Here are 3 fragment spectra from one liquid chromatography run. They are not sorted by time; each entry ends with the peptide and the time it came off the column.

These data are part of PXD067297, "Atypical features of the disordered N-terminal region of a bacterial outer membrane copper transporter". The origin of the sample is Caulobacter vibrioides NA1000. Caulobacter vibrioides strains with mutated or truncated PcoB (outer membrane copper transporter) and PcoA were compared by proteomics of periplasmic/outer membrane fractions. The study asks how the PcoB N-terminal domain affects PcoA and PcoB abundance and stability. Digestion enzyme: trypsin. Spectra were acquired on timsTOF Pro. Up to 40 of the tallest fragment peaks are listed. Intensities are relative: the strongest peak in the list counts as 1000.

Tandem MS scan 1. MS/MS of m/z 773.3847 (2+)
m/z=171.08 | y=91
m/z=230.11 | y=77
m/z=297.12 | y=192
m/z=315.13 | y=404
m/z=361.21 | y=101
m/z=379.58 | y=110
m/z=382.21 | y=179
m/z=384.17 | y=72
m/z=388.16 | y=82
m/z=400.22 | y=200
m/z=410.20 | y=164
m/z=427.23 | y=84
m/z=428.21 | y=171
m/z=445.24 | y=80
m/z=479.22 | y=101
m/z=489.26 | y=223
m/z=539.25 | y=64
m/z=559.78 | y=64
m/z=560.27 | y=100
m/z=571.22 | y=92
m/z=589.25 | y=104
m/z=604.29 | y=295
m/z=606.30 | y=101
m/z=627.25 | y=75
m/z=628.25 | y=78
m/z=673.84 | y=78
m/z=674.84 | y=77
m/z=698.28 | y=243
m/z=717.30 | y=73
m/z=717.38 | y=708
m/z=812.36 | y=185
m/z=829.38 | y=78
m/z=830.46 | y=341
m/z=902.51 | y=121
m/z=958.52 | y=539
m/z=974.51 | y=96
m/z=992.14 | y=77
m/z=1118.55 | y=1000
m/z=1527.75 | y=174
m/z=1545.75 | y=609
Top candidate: EANLC(cam)GAILDGADVK (99%)
Explained peaks:
m/z=171.08 | y=91 | assignment=?
m/z=230.11 | y=77 | assignment=?
m/z=297.12 | y=192 | assignment=b3-H2O
m/z=315.13 | y=404 | assignment=b3
m/z=361.21 | y=101 | assignment=y3
m/z=379.58 | y=110 | assignment=?
m/z=382.21 | y=179 | assignment=?
m/z=384.17 | y=72 | assignment=?
m/z=388.16 | y=82 | assignment=int NLC(cam)
m/z=400.22 | y=200 | assignment=a4
m/z=410.20 | y=164 | assignment=b4-H2O
m/z=427.23 | y=84 | assignment=?
m/z=428.21 | y=171 | assignment=b4
m/z=445.24 | y=80 | assignment=?
m/z=479.22 | y=101 | assignment=?
m/z=489.26 | y=223 | assignment=y5
m/z=539.25 | y=64 | assignment=?
m/z=559.78 | y=64 | assignment=y11²⁺
m/z=560.27 | y=100 | assignment=?
m/z=571.22 | y=92 | assignment=b5-NH3
m/z=589.25 | y=104 | assignment=?
m/z=604.29 | y=295 | assignment=y6
m/z=606.30 | y=101 | assignment=?
m/z=627.25 | y=75 | assignment=b6-H2O
m/z=628.25 | y=78 | assignment=?
m/z=673.84 | y=78 | assignment=?
m/z=674.84 | y=77 | assignment=?
m/z=698.28 | y=243 | assignment=b7-H2O
m/z=717.30 | y=73 | assignment=?
m/z=717.38 | y=708 | assignment=y7
m/z=812.36 | y=185 | assignment=b8-NH3
m/z=829.38 | y=78 | assignment=b8
m/z=830.46 | y=341 | assignment=y8
m/z=902.51 | y=121 | assignment=?
m/z=958.52 | y=539 | assignment=y10
m/z=974.51 | y=96 | assignment=?
m/z=992.14 | y=77 | assignment=?
m/z=1118.55 | y=1000 | assignment=y11
m/z=1527.75 | y=174 | assignment=?
m/z=1545.75 | y=609 | assignment=parent
tR = 38.0 min

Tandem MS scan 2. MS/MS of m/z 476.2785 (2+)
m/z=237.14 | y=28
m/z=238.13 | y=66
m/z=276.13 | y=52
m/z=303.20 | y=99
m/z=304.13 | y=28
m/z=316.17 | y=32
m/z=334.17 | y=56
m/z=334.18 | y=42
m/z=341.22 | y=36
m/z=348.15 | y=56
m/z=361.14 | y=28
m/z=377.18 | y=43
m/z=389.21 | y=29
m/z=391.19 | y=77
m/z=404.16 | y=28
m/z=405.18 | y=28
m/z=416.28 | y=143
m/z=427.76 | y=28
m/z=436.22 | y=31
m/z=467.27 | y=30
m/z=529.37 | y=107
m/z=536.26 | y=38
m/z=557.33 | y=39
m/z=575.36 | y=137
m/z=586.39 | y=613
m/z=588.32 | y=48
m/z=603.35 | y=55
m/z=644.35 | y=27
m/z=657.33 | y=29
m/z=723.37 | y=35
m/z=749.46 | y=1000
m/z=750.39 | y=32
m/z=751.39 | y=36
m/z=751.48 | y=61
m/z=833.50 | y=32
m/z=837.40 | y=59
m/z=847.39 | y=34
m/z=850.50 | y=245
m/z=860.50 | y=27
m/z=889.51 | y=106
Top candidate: TTYGIIGVK (99%)
Explained peaks:
m/z=237.14 | y=28 | assignment=?
m/z=238.13 | y=66 | assignment=?
m/z=276.13 | y=52 | assignment=?
m/z=303.20 | y=99 | assignment=y3
m/z=304.13 | y=28 | assignment=?
m/z=316.17 | y=32 | assignment=?
m/z=334.17 | y=56 | assignment=?
m/z=334.18 | y=42 | assignment=?
m/z=341.22 | y=36 | assignment=int GIIG
m/z=348.15 | y=56 | assignment=b3-H2O
m/z=361.14 | y=28 | assignment=?
m/z=377.18 | y=43 | assignment=?
m/z=389.21 | y=29 | assignment=?
m/z=391.19 | y=77 | assignment=?
m/z=404.16 | y=28 | assignment=?
m/z=405.18 | y=28 | assignment=b4-H2O
m/z=416.28 | y=143 | assignment=y4
m/z=427.76 | y=28 | assignment=?
m/z=436.22 | y=31 | assignment=?
m/z=467.27 | y=30 | assignment=parent-H2O²⁺
m/z=529.37 | y=107 | assignment=y5
m/z=536.26 | y=38 | assignment=?
m/z=557.33 | y=39 | assignment=?
m/z=575.36 | y=137 | assignment=?
m/z=586.39 | y=613 | assignment=y6
m/z=588.32 | y=48 | assignment=?
m/z=603.35 | y=55 | assignment=?
m/z=644.35 | y=27 | assignment=?
m/z=657.33 | y=29 | assignment=?
m/z=723.37 | y=35 | assignment=?
m/z=749.46 | y=1000 | assignment=y7
m/z=750.39 | y=32 | assignment=?
m/z=751.39 | y=36 | assignment=?
m/z=751.48 | y=61 | assignment=?
m/z=833.50 | y=32 | assignment=?
m/z=837.40 | y=59 | assignment=?
m/z=847.39 | y=34 | assignment=?
m/z=850.50 | y=245 | assignment=y8
m/z=860.50 | y=27 | assignment=?
m/z=889.51 | y=106 | assignment=?
tR = 30.6 min

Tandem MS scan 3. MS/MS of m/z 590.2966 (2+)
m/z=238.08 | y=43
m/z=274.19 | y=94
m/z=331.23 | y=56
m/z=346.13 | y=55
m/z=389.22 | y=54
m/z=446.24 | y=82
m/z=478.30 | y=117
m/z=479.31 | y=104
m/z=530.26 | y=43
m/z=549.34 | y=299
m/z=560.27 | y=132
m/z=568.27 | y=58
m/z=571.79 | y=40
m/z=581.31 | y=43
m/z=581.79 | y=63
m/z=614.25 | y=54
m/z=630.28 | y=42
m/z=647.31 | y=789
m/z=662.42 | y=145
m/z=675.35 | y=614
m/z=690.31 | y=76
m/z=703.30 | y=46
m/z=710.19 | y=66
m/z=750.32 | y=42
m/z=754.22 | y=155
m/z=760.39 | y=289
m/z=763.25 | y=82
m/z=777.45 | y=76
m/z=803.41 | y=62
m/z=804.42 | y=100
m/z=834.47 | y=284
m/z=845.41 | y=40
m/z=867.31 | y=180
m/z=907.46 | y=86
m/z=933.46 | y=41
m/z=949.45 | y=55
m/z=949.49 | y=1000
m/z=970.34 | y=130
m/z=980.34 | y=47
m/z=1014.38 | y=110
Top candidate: TEDGDLAFALK (99%)
Explained peaks:
m/z=238.08 | y=43 | assignment=?
m/z=274.19 | y=94 | assignment=?
m/z=331.23 | y=56 | assignment=y3
m/z=346.13 | y=55 | assignment=b3
m/z=389.22 | y=54 | assignment=?
m/z=446.24 | y=82 | assignment=?
m/z=478.30 | y=117 | assignment=y4
m/z=479.31 | y=104 | assignment=?
m/z=530.26 | y=43 | assignment=?
m/z=549.34 | y=299 | assignment=y5
m/z=560.27 | y=132 | assignment=?
m/z=568.27 | y=58 | assignment=?
m/z=571.79 | y=40 | assignment=?
m/z=581.31 | y=43 | assignment=?
m/z=581.79 | y=63 | assignment=parent-NH3²⁺
m/z=614.25 | y=54 | assignment=?
m/z=630.28 | y=42 | assignment=?
m/z=647.31 | y=789 | assignment=?
m/z=662.42 | y=145 | assignment=y6
m/z=675.35 | y=614 | assignment=?
m/z=690.31 | y=76 | assignment=?
m/z=703.30 | y=46 | assignment=?
m/z=710.19 | y=66 | assignment=?
m/z=750.32 | y=42 | assignment=?
m/z=754.22 | y=155 | assignment=?
m/z=760.39 | y=289 | assignment=?
m/z=763.25 | y=82 | assignment=?
m/z=777.45 | y=76 | assignment=y7
m/z=803.41 | y=62 | assignment=?
m/z=804.42 | y=100 | assignment=?
m/z=834.47 | y=284 | assignment=y8
m/z=845.41 | y=40 | assignment=?
m/z=867.31 | y=180 | assignment=?
m/z=907.46 | y=86 | assignment=?
m/z=933.46 | y=41 | assignment=?
m/z=949.45 | y=55 | assignment=?
m/z=949.49 | y=1000 | assignment=y9
m/z=970.34 | y=130 | assignment=?
m/z=980.34 | y=47 | assignment=?
m/z=1014.38 | y=110 | assignment=?
tR = 36.7 min